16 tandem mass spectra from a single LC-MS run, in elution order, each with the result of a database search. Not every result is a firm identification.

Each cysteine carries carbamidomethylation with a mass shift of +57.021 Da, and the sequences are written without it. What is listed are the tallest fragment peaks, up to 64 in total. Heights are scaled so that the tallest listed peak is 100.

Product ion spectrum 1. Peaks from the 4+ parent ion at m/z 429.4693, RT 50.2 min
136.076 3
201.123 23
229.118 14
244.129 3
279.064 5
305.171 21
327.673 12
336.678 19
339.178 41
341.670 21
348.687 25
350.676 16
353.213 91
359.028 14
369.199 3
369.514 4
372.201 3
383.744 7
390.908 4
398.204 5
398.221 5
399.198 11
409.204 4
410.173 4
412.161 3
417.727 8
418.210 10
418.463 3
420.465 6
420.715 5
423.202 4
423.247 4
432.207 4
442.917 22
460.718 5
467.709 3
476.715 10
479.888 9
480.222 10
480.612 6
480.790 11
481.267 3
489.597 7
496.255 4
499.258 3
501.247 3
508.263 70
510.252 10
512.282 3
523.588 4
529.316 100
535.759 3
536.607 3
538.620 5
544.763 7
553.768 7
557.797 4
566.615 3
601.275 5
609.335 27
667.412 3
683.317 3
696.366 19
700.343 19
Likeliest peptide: CNKPTVYGVSPIHDK (99%)
PTMs: only the fixed ones | From protein: Tyrosine-protein kinase ABL2 (Abl2, Q4JIM5) | Neutral mass: 1713.848 Da
Assigned peaks: Y immonium = 136.08 | int(TV) = 201.12 | y2-H2O = 244.13 | y5++ = 305.17 | y9+++ = 339.18 | b6-H2O++ = 341.67 | y6++ = 348.69 | b6++ = 350.68 | y10+++ = 372.20 | y7++ = 398.22 | y3 = 399.20 | y8-H2O++ = 417.73 | b7-H2O++ = 423.20 | b7++ = 432.21 | b8++ = 460.72 | y9-H2O++ = 499.26 | b9-H2O++ = 501.25 | y9++ = 508.26 | b9++ = 510.25 | y4 = 512.28 | b14+++ = 523.59 | b10-H2O++ = 544.76 | b10++ = 553.77 | y10++ = 557.80 | b5 = 601.28 | y5 = 609.34 | b6-NH3 = 683.32 | y6 = 696.37 | b6 = 700.34

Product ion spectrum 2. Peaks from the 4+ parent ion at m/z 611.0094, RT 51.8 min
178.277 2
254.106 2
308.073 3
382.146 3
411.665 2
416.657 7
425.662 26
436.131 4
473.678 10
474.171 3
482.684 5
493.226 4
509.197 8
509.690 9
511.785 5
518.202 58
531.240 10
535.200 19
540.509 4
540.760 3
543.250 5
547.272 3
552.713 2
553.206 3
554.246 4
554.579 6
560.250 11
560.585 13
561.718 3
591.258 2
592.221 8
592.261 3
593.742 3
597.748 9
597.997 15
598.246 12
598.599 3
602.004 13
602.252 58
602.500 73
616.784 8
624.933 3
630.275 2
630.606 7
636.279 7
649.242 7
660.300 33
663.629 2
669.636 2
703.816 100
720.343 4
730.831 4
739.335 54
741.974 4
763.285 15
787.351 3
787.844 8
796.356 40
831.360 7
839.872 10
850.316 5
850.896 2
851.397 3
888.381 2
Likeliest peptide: CM(ox)QVGGNSNASSFFHQHGCATK (99%)
PTMs: oxidation on M2 | From protein: ADP-ribosylation factor GTPase-activating protein 3 (Arfgap3, Q9D8S3) | Neutral mass: 2440.008 Da
Assigned peaks: b2 = 308.07 | b3 = 436.13 | y13+++ = 493.23 | y14+++ = 531.24 | b4 = 535.20 | y9++ = 543.25 | y15+++ = 560.25 | y15+++ isotope = 560.59 | b5 = 592.22 | y10++ = 616.78 | y18+++ = 636.28 | b6 = 649.24 | y11++ = 660.30 | y12++ = 703.82 | y13++ = 739.34 | b7 = 763.29 | y14-H2O++ = 787.35 | y14-NH3++ = 787.84 | y14++ = 796.36 | y15-NH3++ = 831.36 | y15++ = 839.87 | b8 = 850.32 | y16-NH3++ = 888.38

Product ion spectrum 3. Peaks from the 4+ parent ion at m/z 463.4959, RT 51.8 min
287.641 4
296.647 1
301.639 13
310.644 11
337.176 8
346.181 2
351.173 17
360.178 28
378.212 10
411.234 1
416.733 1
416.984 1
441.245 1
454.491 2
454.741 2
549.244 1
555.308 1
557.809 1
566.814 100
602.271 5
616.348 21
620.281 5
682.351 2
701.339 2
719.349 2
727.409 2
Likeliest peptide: RSGM(ox)TAVPQHLGPSLQR (60%); none of these (40%)
Neutral mass: 1849.954 Da
Assigned peaks: b6-H2O++ = 301.64 | b6++ = 310.64 | b7-H2O++ = 351.17 | b7++ = 360.18 | y10+++ = 378.21 | y11+++ = 411.23 | b5 = 549.24 | y10-H2O++ = 557.81 | y10++ = 566.81 | b6-H2O = 602.27 | y11++ = 616.35 | b6 = 620.28 | b7-H2O = 701.34 | b7 = 719.35

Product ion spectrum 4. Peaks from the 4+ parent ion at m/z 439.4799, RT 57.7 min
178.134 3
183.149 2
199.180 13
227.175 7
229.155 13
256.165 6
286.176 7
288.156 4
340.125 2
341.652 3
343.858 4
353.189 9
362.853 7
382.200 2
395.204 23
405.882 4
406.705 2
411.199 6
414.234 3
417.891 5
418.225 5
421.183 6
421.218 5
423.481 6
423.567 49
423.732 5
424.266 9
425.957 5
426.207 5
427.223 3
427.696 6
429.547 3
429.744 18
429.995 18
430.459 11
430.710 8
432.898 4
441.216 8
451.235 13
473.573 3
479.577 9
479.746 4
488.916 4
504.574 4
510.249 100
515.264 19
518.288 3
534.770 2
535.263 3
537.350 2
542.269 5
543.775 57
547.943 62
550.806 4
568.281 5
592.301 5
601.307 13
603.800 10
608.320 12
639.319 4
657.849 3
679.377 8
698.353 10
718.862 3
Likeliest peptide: IINHAAGSHGVSGIFM(ox)K (99%)
PTMs: oxidation on M16 | From protein: Endoplasmic reticulum-Golgi intermediate compartment protein 2 (Ergic2, Q9CR89) | Neutral mass: 1753.890 Da
Assigned peaks: a2 = 199.18 | b2 = 227.18 | b11+++ = 353.19 | b12+++ = 382.20 | p-CH4SO++++ = 423.48 | p-CH4SO++++ isotope = 423.73 | y3 = 441.22 | b9++ = 451.24 | b10++ = 479.75 | y15+++ = 510.25 | y16+++ = 547.94 | y11++ = 568.28 | b13-H2O++ = 592.30 | b13++ = 601.31 | y12++ = 603.80 | y13++ = 639.32 | b14++ = 657.85 | y6 = 698.35

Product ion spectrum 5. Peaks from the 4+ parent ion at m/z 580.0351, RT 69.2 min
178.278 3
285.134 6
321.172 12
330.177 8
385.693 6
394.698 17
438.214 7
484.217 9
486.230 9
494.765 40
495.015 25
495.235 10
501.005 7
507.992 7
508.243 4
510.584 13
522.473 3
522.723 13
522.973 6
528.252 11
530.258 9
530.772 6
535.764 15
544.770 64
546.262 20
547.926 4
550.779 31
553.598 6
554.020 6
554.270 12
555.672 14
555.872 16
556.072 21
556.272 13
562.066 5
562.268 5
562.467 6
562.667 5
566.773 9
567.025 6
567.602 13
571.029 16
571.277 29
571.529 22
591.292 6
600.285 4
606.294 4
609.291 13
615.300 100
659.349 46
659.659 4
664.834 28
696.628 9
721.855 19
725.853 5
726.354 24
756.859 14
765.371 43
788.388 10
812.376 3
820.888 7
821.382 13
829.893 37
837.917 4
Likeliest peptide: RSSAGSLESNVEGSIISSPHM(ox)R (90%)
PTMs: oxidation on M21 | From protein: IQ motif and Sec7 domain 1 (Iqsec1, E9PUA3) | Neutral mass: 2316.111 Da
Assigned peaks: b7-H2O++ = 321.17 | b7++ = 330.18 | b8-H2O++ = 385.69 | b8++ = 394.70 | b9++ = 438.21 | b10-H2O++ = 486.23 | b10++ = 495.24 | y14+++ = 510.58 | b6-H2O = 528.25 | b11-H2O++ = 535.76 | b11++ = 544.77 | b6 = 546.26 | y10++ = 550.78 | y15+++ = 553.60 | y16+++ = 591.29 | b12-H2O++ = 600.29 | y11-H2O++ = 606.29 | b12++ = 609.29 | y11++ = 615.30 | b7 = 659.35 | y12++ = 664.83 | y13++ = 721.86 | y14-NH3++ = 756.86 | y14++ = 765.37 | b8 = 788.39 | y15-H2O++ = 820.89 | y15-NH3++ = 821.38 | y15++ = 829.89 | b17++ = 837.92

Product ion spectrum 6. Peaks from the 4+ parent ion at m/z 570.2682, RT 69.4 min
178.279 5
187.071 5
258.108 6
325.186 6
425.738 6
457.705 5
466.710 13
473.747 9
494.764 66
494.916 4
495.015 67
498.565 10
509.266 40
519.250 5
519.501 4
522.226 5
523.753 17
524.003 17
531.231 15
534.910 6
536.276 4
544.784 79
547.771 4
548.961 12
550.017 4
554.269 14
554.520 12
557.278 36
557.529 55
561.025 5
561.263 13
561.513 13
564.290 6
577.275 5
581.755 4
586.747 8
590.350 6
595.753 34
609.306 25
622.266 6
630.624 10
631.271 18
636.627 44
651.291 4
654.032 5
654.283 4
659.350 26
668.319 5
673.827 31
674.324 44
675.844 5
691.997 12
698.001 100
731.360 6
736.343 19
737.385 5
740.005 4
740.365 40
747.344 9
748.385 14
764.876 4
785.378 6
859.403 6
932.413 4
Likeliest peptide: ADALREEM(ox)EEAANRVEICR (99%)
PTMs: oxidation on M8 | From protein: Rho GTPase-activating protein 44 (Arhgap44, Q5SSM3) | Neutral mass: 2277.044 Da
Assigned peaks: b2 = 187.07 | b3 = 258.11 | b8-H2O++ = 457.71 | b8++ = 466.71 | y7++ = 473.75 | y12+++ = 498.57 | y8++ = 509.27 | b9-H2O++ = 522.23 | y17++++ = 523.75 | y17++++ isotope = 524.00 | b9++ = 531.23 | b14+++ = 534.91 | y9-NH3++ = 536.28 | y9++ = 544.78 | p-CH4SO++++ = 554.27 | p-CH4SO++++ isotope = 554.52 | y4 = 577.28 | b10-H2O++ = 586.75 | b10++ = 595.75 | y10++ = 609.31 | b11-H2O++ = 622.27 | b11++ = 631.27 | y15+++ = 636.63 | y11++ = 673.83 | y16+++ = 674.32 | y17+++ = 698.00 | y18+++ = 736.34 | y12++ = 747.34 | b7 = 785.38 | b8 = 932.41

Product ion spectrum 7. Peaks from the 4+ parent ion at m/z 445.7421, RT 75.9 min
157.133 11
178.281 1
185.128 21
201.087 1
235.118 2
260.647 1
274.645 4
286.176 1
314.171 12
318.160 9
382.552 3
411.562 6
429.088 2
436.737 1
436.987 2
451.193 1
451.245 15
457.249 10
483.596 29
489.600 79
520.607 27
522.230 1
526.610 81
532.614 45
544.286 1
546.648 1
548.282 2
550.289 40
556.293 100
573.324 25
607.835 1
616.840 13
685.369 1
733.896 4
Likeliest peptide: LAEPHSPFRVELQTR (90%)
PTMs: none | From protein: Protocadherin-8 (Pcdh8, Q7TSK3) | Neutral mass: 1778.939 Da
Assigned peaks: a2 = 157.13 | b2 = 185.13 | int(AE) = 201.09 | int(PH) = 235.12 | b5++ = 274.65 | a3 = 286.18 | b3 = 314.17 | b6++ = 318.16 | y9+++ = 382.55 | y10+++ = 411.56 | int(EPHS) = 451.19 | y11+++ = 457.25 | y12+++ = 489.60 | y13+++ = 532.61 | b5 = 548.28 | y14+++ = 556.29 | y9++ = 573.32 | y10-H2O++ = 607.84 | y10++ = 616.84 | y11++ = 685.37 | y12++ = 733.90

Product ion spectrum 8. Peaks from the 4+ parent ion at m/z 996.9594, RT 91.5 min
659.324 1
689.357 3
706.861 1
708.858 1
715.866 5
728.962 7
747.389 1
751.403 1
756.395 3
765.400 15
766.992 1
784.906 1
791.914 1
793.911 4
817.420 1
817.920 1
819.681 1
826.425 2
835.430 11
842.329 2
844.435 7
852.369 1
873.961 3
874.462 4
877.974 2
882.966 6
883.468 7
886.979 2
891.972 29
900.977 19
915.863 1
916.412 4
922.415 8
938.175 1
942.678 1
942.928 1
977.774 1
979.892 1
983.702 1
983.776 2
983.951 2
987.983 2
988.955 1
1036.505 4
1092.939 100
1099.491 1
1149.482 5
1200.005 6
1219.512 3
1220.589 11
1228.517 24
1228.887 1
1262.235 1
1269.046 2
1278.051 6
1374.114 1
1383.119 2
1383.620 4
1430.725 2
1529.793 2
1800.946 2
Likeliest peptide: LSTGSSRPYSPSPLVGTIPEQFSQCCCGHPQGHEAR (90%)
PTMs: only the fixed ones | From protein: Serine/threonine-protein kinase ULK2 (Ulk2, Q9QY01) | Neutral mass: 3983.808 Da
Assigned peaks: b13++ = 659.32 | b7 = 689.36 | b14-H2O++ = 706.86 | b14++ = 715.87 | y18+++ = 728.96 | b15-H2O++ = 756.40 | b15++ = 765.40 | b16-H2O++ = 784.91 | b16++ = 793.91 | b17-H2O++ = 835.43 | y14++ = 842.33 | b17++ = 844.44 | y22+++ = 852.37 | b18-H2O++ = 891.97 | b18++ = 900.98 | y15++ = 915.86 | y24+++ = 922.42 | y16++ = 979.89 | y26+++ = 983.78 | b10 = 1036.51 | y18++ = 1092.94 | y29+++ = 1099.49 | y19++ = 1149.48 | y20++ = 1200.01 | y21-H2O++ = 1219.51 | b12 = 1220.59 | y21++ = 1228.52 | y34+++ = 1262.24 | y22-H2O++ = 1269.05 | y22++ = 1278.05 | y24-H2O++ = 1374.11 | y24++ = 1383.12 | y24++ isotope = 1383.62 | b14 = 1430.73 | b15 = 1529.79 | b18 = 1800.95

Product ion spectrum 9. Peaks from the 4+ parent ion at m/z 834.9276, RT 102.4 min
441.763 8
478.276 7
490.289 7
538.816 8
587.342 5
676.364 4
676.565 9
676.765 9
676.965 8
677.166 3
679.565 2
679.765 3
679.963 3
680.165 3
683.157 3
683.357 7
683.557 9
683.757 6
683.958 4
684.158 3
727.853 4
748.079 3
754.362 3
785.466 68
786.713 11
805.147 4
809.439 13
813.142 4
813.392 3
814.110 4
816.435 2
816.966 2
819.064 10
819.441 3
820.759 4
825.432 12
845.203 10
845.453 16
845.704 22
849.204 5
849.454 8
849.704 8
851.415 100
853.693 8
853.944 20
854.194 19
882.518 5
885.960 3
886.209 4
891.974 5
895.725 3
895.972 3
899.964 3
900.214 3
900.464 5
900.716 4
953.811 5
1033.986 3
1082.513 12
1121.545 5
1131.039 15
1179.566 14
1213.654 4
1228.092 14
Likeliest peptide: VIHQPPLPPPPPPYNHPHQFCPPGSM(ox)LLR (90%)
PTMs: oxidation on M26 | From protein: IQ motif and SEC7 domain-containing protein 3 (Iqsec3, Q3TES0) | Neutral mass: 3335.681 Da
Assigned peaks: b8++ = 441.76 | b4 = 478.28 | b9++ = 490.29 | b10++ = 538.82 | b11++ = 587.34 | y19+++ = 754.36 | b7 = 785.47 | y20+++ = 786.71 | y21+++ = 819.06 | y22+++ = 851.42 | b8 = 882.52 | y25+++ = 953.81 | y17++ = 1033.99 | y18++ = 1082.51 | y19++ = 1131.04 | y20++ = 1179.57 | y21++ = 1228.09

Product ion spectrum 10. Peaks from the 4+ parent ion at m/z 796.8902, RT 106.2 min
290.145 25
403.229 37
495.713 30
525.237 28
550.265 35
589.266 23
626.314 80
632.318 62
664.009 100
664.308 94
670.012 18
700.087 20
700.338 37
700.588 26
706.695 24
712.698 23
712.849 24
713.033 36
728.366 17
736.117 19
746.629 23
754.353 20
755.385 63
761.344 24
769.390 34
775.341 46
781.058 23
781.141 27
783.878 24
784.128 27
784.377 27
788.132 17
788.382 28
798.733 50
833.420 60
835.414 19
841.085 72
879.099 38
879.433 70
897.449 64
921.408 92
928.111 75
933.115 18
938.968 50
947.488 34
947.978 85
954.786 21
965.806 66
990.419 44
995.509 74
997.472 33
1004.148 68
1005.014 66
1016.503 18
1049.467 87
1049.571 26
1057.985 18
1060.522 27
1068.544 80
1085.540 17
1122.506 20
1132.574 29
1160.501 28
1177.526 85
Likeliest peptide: AHAFVVQQREEELQQTLQQEQNM(ox)LDR (99%)
PTMs: oxidation on M23 | From protein: Plectin (Plec, Q9QXS1) | Neutral mass: 3183.532 Da
Assigned peaks: y2 = 290.15 | y3 = 403.23 | y8++ = 525.24 | y4 = 550.27 | y9++ = 589.27 | b16+++ = 632.32 | y5 = 664.31 | b17+++ = 670.01 | b18+++ = 712.70 | b12++ = 712.85 | b18+++ isotope = 713.03 | y6-CH4SO = 728.37 | b19+++ = 755.39 | b13++ = 769.39 | y6-NH3 = 775.34 | b14++ = 833.42 | b21+++ = 841.09 | b22+++ = 879.10 | b22+++ isotope = 879.43 | b15++ = 897.45 | y7 = 921.41 | b23+++ = 928.11 | b16-H2O++ = 938.97 | b16++ = 947.98 | b24+++ = 965.81 | b17-H2O++ = 995.51 | b25+++ = 1004.15 | y8 = 1049.47 | b18++ = 1068.54 | b19++ = 1132.57 | y9-NH3 = 1160.50 | y9 = 1177.53

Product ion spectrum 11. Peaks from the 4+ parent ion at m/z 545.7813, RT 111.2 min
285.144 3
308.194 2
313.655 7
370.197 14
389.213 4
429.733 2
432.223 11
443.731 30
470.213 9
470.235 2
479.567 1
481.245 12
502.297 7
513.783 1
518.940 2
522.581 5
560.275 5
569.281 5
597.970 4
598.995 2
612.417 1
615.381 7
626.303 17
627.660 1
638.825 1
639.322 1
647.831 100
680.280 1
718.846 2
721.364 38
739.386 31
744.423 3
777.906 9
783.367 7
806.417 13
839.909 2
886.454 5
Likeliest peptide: HGFQVGLFPGHCVELINQK (99%)
PTMs: only the fixed ones | From protein: Rho GTPase-activating protein 32 (Arhgap32, Q811P8) | Neutral mass: 2179.096 Da
Assigned peaks: b5++ = 285.14 | y5++ = 308.19 | b6++ = 313.66 | b7++ = 370.20 | y3 = 389.21 | y11+++ = 432.22 | b8++ = 443.73 | b4 = 470.21 | b13+++ = 479.57 | y12+++ = 481.25 | y4 = 502.30 | y13+++ = 518.94 | b14+++ = 522.58 | b15+++ = 560.28 | b5 = 569.28 | b16+++ = 597.97 | y5 = 615.38 | b6 = 626.30 | y11-H2O++ = 638.83 | y11-NH3++ = 639.32 | y11++ = 647.83 | int(PGHCVE) = 680.28 | b13++ = 718.85 | y12++ = 721.36 | b7 = 739.39 | y6 = 744.42 | y13++ = 777.91 | b14++ = 783.37 | y14++ = 806.42 | b15++ = 839.91 | b8 = 886.45

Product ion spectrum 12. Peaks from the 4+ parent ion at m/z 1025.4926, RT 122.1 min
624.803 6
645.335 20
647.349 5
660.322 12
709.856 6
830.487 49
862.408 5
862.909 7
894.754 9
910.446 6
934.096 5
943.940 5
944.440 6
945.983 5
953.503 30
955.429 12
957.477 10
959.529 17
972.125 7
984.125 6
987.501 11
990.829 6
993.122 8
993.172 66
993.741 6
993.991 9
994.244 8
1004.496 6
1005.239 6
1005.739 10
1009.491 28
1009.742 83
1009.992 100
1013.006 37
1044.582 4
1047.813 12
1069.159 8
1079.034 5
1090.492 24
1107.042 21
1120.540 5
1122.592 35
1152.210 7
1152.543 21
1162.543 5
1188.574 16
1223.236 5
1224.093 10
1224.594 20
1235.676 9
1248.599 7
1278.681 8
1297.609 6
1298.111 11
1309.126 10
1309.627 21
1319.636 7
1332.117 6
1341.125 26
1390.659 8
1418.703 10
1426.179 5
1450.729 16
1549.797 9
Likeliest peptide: LYRPDSPQYQAVSM(ox)AYGEHLM(ox)QEHLYEPAGLVFAR (90%)
PTMs: oxidation on M14 and oxidation on M21 | From protein: Elongator complex protein 1 (Elp1, Q7TT37) | Neutral mass: 4097.941 Da
Assigned peaks: b10++ = 624.80 | b5 = 645.34 | b11++ = 660.32 | b12++ = 709.86 | y8 = 830.49 | b15++ = 862.41 | b15++ isotope = 862.91 | b16++ = 943.94 | b16++ isotope = 944.44 | b24+++ = 955.43 | b8 = 957.48 | y9 = 959.53 | b25+++ = 993.12 | p-CH4SO++++ = 1009.49 | p-CH4SO++++ isotope = 1009.74 | p-CH4SO++++ 2nd isotope = 1009.99 | b27+++ = 1090.49 | y19++ = 1107.04 | b9 = 1120.54 | y10 = 1122.59 | y30+++ = 1152.21 | y30+++ isotope = 1152.54 | y20++ = 1188.57 | y21++ = 1224.09 | y21++ isotope = 1224.59 | y11 = 1235.68 | b10 = 1248.60 | y22++ = 1297.61 | y22++ isotope = 1298.11 | y23-CH4SO++ = 1309.13 | y23-CH4SO++ isotope = 1309.63 | b11 = 1319.64 | y23-H2O++ = 1332.12 | y23++ = 1341.13 | y24++ = 1390.66 | b12 = 1418.70 | y25++ = 1426.18

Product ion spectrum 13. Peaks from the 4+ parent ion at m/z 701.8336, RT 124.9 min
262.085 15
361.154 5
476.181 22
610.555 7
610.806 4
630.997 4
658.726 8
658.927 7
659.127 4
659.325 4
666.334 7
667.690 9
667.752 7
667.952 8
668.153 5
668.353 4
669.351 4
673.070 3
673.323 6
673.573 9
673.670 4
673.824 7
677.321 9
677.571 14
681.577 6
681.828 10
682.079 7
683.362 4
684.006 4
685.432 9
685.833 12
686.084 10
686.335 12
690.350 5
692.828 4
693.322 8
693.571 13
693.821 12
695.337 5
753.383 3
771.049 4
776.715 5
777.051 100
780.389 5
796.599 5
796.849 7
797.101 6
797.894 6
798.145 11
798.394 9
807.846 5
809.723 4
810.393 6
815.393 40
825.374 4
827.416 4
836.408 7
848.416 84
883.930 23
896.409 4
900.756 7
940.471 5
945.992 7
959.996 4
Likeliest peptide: NM(ox)VDPSQHIFDDAQLQIYTLM(ox)HR (90%)
PTMs: oxidation on M2 and oxidation on M21 | From protein: Regulator of G-protein signaling 20 (Rgs20, Q9QZB1) | Neutral mass: 2803.305 Da
Assigned peaks: b2 = 262.09 | b3 = 361.15 | b4 = 476.18 | y22++++ = 673.32 | y22++++ isotope = 673.57 | y22++++ 2nd isotope = 673.82 | p-CH4SO++++ = 685.83 | p-CH4SO++++ isotope = 686.08 | p-CH4SO++++ 2nd isotope = 686.34 | y19+++ = 777.05 | b14++ = 807.85 | y13++ = 810.39 | y20+++ = 815.39 | y6 = 836.41 | y21+++ = 848.42 | y14++ = 883.93 | y15++ = 940.47

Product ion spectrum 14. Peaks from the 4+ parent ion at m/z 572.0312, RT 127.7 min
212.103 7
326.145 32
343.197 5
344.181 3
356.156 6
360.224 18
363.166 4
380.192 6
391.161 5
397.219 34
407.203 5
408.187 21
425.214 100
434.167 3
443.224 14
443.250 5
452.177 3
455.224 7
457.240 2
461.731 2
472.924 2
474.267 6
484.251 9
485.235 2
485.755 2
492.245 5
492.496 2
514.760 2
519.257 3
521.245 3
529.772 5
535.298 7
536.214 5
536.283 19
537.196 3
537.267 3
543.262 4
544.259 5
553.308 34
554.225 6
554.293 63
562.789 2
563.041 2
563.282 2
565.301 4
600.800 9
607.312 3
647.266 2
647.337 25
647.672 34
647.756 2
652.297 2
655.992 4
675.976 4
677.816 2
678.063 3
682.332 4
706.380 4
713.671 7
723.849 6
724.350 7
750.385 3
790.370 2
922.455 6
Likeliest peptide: HGNIHLSAPCIYSEVM(ox)EALK (90%)
PTMs: oxidation on M16 | From protein: Protein-L-isoaspartate O-methyltransferase domain-containing protein 1 (Pcmtd1, P59913) | Neutral mass: 2284.096 Da
Assigned peaks: b8-NH3++ = 407.20 | y4-NH3 = 443.25 | b12+++ = 455.22 | y8++ = 461.73 | y9++ = 543.26 | b10++ = 544.26 | b11++ = 600.80 | y5 = 607.31 | b17+++ = 652.30 | b18+++ = 675.98 | b12++ = 682.33 | y6 = 706.38 | b19+++ = 713.67 | b14++ = 790.37 | y8 = 922.46

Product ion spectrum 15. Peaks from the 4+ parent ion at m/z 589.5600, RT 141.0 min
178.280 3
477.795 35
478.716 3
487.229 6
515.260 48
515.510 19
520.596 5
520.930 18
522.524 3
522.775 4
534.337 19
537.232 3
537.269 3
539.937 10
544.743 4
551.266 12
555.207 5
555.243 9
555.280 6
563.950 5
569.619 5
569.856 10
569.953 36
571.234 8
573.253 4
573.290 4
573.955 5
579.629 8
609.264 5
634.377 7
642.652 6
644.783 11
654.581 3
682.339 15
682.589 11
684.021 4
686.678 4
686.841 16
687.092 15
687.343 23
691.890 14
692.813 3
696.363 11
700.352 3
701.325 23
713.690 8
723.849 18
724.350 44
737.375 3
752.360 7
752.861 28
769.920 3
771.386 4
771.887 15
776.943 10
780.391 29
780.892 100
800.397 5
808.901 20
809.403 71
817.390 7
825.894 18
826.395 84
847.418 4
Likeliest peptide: EHQNFFGLDEALGPVAVSLRR (90%)
PTMs: none | From protein: Signal-induced proliferation-associated protein 1 (Sipa1, P46062) | Neutral mass: 2354.211 Da
Assigned peaks: y9++ = 477.80 | b8-NH3++ = 478.72 | b8++ = 487.23 | y10++ = 534.34 | b9++ = 544.74 | y11++ = 569.86 | b10++ = 609.26 | y12++ = 634.38 | b11++ = 644.78 | y13++ = 691.89 | b12-NH3++ = 692.81 | b12++ = 701.33 | y15++ = 776.94

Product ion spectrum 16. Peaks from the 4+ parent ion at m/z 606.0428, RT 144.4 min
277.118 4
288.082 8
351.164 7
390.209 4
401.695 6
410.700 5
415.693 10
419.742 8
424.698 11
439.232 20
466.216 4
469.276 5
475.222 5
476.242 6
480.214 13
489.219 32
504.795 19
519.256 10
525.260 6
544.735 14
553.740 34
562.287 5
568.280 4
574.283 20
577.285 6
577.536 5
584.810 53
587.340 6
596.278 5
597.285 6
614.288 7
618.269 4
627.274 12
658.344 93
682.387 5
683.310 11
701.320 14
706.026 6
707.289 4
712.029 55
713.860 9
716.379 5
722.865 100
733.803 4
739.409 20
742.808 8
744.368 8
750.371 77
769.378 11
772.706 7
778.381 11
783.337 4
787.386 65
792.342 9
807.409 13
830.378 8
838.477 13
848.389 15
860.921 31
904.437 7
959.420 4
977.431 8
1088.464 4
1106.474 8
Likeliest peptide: DGDGRISFEEFCAVVGGLDIHK (99%)
PTMs: only the fixed ones | From protein: Calcineurin subunit B type 1 (Ppp3r1, Q63810) | Neutral mass: 2420.142 Da
Assigned peaks: int(FE) = 277.12 | b3 = 288.08 | b7++ = 351.16 | y11+++ = 390.21 | b8-H2O++ = 415.69 | y8++ = 419.74 | b8++ = 424.70 | y12+++ = 439.23 | y9++ = 469.28 | b9-H2O++ = 480.21 | b9++ = 489.22 | y10++ = 504.80 | y14+++ = 525.26 | b10-H2O++ = 544.74 | b10++ = 553.74 | y15+++ = 574.28 | y21++++ = 577.29 | y21++++ isotope = 577.54 | y11++ = 584.81 | b6-H2O = 596.28 | b6 = 614.29 | b11-H2O++ = 618.27 | b11++ = 627.27 | y12++ = 658.34 | y6 = 682.39 | b7-H2O = 683.31 | b7 = 701.32 | b12++ = 707.29 | y19+++ = 712.03 | y13-H2O++ = 713.86 | y13++ = 722.87 | b13-H2O++ = 733.80 | y7 = 739.41 | b13++ = 742.81 | y20+++ = 750.37 | y21+++ = 769.38 | y14-H2O++ = 778.38 | b14-H2O++ = 783.34 | y14++ = 787.39 | b14++ = 792.34 | b8-H2O = 830.38 | y8 = 838.48 | b8 = 848.39 | y15++ = 860.92 | y16++ = 904.44 | b9-H2O = 959.42 | b9 = 977.43 | b10-H2O = 1088.46 | b10 = 1106.47

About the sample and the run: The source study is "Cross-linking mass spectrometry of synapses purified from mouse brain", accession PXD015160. Taxonomy: Mus musculus. Proteins were proteolysed with trypsin. The fragmentation method was CID, and the measurements were made on LTQ Orbitrap.